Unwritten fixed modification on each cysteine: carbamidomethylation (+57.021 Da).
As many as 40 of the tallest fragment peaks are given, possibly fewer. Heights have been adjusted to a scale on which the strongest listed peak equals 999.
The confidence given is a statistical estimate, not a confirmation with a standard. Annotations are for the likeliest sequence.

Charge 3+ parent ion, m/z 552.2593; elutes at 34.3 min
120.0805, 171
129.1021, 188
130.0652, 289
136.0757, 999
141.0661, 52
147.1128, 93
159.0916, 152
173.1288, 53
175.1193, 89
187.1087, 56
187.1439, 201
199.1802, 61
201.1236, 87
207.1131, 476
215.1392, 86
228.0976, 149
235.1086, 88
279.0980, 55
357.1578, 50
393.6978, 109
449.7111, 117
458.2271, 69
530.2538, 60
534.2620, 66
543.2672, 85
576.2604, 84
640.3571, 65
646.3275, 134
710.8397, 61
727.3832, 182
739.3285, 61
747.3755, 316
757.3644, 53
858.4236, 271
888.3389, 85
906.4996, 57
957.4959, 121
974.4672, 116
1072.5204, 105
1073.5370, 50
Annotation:
175.1193: y1
640.3571: y5
727.3832: y6
858.4236: y7
957.4959: y8
1072.5204: y9
710.8397: y13²⁺
235.1086: b2
207.1131: a2
279.0980: YD internal
136.0757: immonium Y
Proposed sequence: AYGGAYDVMSSQHLR [firm, 99%]
PTMs: none | Chemical formula: C71H107N21O23S | Theoretical neutral mass: 1653.7569 Da | Share of listed intensity explained: 44%

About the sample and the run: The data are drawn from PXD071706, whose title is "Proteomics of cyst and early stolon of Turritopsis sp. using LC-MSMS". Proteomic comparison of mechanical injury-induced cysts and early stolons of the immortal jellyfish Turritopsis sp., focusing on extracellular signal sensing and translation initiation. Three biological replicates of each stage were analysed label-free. Conditions of this sample: organism: Turritopsis sp; material: early stolon; treatment: mechanical injury. The peptides result from digestion with trypsin. The spectra come from LTQ Orbitrap, and fragmentation was by HCD.